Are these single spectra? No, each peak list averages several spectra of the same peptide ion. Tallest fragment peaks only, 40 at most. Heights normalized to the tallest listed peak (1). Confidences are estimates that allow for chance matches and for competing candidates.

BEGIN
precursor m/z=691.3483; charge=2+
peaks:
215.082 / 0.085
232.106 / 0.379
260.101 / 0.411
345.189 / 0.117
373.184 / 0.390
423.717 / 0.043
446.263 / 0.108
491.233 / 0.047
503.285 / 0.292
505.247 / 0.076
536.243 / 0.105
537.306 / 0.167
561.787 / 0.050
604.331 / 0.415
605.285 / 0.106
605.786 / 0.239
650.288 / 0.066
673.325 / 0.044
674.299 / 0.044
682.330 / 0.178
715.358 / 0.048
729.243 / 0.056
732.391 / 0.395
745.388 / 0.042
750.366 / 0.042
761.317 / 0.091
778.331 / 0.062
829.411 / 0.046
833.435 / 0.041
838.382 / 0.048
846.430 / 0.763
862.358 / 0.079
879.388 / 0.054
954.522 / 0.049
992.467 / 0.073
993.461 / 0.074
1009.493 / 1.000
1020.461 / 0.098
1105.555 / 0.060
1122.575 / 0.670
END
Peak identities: y9 = 1009.493, y8 = 846.430, y10 = 1122.575, y6 = 604.331, b2 = 260.101, y7 = 732.391, b3 = 373.184, a2 = 232.106, y5 = 503.285, p-H2O++ = 682.330, a3 = 345.189, y4 = 446.263, b4 = 536.243, b6-NH3 = 761.317, b7-NH3 = 862.358, y9++ = 505.247, y9-NH3 isotope = 993.461, y9-NH3 = 992.467, b5 = 650.288, y10-NH3 = 1105.555, b7 = 879.388, y10++ = 561.787, y7-NH3 = 715.358, y8-NH3 = 829.411, y8++ = 423.717
Likeliest peptide: C(cam)VIYNQTGGTLR
Match probability: 0.99
Next best: none found
Modified residues: carbamidomethylation on C1
Calculated monoisotopic mass: 1380.6820 Da
Explained intensity: 84%
Backbone bonds with an ion: 7 of 11

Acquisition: The sample under study is from Zea mays. Fragmented by CID.